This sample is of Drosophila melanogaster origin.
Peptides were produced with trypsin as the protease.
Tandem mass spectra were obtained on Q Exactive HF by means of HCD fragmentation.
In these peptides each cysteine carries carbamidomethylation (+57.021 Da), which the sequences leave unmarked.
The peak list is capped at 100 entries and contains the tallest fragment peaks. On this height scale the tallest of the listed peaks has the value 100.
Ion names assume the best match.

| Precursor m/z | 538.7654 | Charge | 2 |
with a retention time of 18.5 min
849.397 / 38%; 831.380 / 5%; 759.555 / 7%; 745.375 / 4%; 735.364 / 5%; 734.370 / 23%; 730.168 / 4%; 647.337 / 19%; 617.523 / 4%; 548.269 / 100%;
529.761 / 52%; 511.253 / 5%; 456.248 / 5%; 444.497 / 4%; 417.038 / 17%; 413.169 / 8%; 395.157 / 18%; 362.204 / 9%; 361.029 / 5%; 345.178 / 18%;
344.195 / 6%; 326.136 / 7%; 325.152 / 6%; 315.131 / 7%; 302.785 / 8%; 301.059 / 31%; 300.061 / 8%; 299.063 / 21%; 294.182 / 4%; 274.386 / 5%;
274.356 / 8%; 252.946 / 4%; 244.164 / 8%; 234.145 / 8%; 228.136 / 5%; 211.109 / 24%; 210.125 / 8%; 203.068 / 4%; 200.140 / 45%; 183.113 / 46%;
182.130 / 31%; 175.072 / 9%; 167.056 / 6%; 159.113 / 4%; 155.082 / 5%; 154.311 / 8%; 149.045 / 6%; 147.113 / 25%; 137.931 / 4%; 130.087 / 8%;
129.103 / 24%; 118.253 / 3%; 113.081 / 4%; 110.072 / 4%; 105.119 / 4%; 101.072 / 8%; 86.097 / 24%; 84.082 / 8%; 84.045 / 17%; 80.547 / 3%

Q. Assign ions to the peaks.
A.
y5	548.269
parent-H2O++	529.761
a2	200.140
y8	849.397
y1	147.113
y1-H2O	129.103
b2-NH3	211.109
y7	734.370
y6	647.337
y3-NH3	345.178
immonium E-H2O	84.045
y3	362.204
int(DS-CO)	175.072
y2	234.145
b2-H2O	210.125
immonium K-NH3	84.082
b4-NH3	413.169
a1	101.072
y1-NH3	130.087
b3-NH3	326.136
int(GEQ)	315.131
y3-H2O	344.195
b3-H2O	325.152
b2	228.136
b5-H2O	511.253
y8-H2O	831.380
int(DS)	203.068

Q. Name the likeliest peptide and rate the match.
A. QVDSVGEQSK, 99%

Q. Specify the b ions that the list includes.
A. b2.

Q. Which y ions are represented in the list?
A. y1, y2, y3, y5, y6, y7 and y8.

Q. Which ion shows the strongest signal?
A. The peak at m/z 548.269 comes from y5, that is, the last 5 residues (GEQSK), charge 1+.

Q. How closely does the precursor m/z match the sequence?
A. The m/z should be 538.7646 in theory, so the error is +1.6 ppm.